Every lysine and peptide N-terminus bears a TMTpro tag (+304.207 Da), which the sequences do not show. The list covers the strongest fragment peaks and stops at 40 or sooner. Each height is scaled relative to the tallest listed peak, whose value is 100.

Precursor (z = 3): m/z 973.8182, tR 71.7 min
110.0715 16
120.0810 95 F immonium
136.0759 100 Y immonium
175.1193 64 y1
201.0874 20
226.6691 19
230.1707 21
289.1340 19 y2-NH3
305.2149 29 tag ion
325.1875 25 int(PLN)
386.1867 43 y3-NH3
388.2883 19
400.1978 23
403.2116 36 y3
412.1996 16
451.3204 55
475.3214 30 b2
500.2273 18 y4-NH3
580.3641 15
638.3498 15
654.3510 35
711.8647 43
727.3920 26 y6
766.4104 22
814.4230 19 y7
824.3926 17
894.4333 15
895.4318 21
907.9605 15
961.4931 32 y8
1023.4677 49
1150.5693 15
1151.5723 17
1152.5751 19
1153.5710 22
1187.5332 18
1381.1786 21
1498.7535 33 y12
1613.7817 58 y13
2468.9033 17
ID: GLPYRATENDIYNFFSPLNPMR - 90%
Mods: only the fixed ones | Calculated mass: 2918.4710 Da | Bond coverage: 8 of 21 | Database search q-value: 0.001 | Taxon: Homo sapiens | Neutral mass: 2918.433 Da

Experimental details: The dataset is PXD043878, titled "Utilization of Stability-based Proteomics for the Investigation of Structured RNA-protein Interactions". Species: Homo sapiens. The sample was digested using trypsin. Mass spectrometer: Orbitrap Exploris 480. Fragmentation method: HCD.